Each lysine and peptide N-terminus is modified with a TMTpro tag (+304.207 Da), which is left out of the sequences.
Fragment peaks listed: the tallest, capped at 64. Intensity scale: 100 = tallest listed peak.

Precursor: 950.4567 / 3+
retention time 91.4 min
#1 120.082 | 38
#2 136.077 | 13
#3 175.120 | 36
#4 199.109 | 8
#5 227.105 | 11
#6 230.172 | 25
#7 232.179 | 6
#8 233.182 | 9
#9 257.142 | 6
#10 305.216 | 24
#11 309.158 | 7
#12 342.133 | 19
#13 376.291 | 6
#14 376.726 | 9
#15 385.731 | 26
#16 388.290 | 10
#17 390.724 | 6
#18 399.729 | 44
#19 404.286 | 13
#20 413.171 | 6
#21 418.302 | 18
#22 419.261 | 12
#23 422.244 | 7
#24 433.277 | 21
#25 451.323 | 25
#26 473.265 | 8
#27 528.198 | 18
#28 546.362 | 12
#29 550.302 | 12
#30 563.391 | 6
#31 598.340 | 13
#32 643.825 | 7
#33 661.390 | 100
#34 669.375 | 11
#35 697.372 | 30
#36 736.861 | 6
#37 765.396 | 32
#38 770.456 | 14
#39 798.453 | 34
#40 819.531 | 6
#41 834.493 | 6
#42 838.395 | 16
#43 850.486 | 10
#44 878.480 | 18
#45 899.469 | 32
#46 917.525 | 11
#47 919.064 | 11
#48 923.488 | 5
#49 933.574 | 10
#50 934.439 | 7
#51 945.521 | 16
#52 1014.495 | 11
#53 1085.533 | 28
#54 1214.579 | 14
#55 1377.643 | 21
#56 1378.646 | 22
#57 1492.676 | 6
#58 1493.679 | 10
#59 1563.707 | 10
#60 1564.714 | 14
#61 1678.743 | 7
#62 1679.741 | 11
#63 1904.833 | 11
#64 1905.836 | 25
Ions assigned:
175.120 y(1)
598.340 y(4)
899.469 y(7)
1014.495 y(8)
1085.533 y(9)
1214.579 y(10)
1377.643 y(11)
1492.676 y(12)
1563.707 y(13)
1678.743 y(14)
1904.833 y(16)
433.277 b(1)
546.362 b(2)
661.390 b(3)
798.453 b(4)
399.729 b(4)(2+)
945.521 b(5)
473.265 b(5)(2+)
643.825 b(8)(2+)
736.861 b(10)(2+)
390.724 b(4)-18(2+)
770.456 a(4)
917.525 a(5)
199.109 internal PE-28
227.105 internal PE
342.133 internal PED
413.171 internal PEDA
528.198 internal PEDAD
120.082 imm(F)
136.077 imm(Y)
305.216 cleaved tag
1378.646 y(11) M+1
1493.679 y(12) M+1
1564.714 y(13) M+1
1679.741 y(14) M+1
Proposed peptide: QIDHFPEDADYEADTAEYFLR
How sure: confident
Modifications: only the fixed ones | Elemental formula: C122[13C]7H182N28[15N]2O43 | Mass error: +11.6 ppm | Bond coverage: 15 of 20 | Source protein: Voltage-dependent calcium channel gamma-2 subunit (Cacng2, O88602) | Location: 79-99 | Protein's organism: Mus musculus | Neutral mass: 2848.348 Da | Stretches of unproven order: P6-E7, T15-E17, Y18-L20

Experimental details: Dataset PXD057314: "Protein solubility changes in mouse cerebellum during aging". The sample comes from Mus musculus. The sample: run type: fraction series; material: cerebellum; fraction: 42. The enzyme used for digestion was trypsin. Fragmentation: HCD; instrument: Orbitrap Exploris 480.